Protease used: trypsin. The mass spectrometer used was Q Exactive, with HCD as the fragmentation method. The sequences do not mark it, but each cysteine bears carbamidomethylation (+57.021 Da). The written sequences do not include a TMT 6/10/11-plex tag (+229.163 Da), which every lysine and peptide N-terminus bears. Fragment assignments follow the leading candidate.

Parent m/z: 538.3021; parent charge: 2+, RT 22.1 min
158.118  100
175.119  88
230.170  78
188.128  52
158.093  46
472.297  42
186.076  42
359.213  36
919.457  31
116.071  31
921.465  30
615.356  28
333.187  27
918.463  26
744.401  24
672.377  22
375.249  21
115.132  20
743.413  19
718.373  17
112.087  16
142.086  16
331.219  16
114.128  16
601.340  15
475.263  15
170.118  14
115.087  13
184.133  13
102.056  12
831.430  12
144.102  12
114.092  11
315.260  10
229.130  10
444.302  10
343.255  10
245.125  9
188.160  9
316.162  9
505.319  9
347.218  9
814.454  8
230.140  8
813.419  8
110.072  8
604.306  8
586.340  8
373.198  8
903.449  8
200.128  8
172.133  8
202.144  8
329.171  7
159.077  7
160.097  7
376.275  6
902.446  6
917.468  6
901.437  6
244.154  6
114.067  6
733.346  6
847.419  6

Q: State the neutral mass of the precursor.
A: From (m/z − 1.00728) × 2 we get 1074.590 Da.

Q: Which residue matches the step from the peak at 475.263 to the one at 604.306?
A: The interval measures 129.043 and matches glutamate (E), residue mass 129.043.

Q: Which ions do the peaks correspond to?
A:
102.056 imm(E)
112.087 imm(R-NH3)
158.093 y1-NH3
175.119 y1
229.130 y5-H2O^2+
230.170 cleaved tag
245.125 y2-NH3
315.260 a1
316.162 y3-NH3
333.187 y3
343.255 b1
444.302 a2
472.297 b2
475.263 y5
601.340 b3
604.306 y6
672.377 b4
733.346 y7
743.413 b5
814.454 b6

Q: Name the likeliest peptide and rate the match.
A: IEEAAASR [99%]

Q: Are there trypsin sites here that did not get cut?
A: None were missed.

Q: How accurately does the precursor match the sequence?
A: Error +2.2 ppm vs. calculated m/z 538.3009.

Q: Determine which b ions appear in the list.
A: b1, b2, b3, b4, b5 and b6.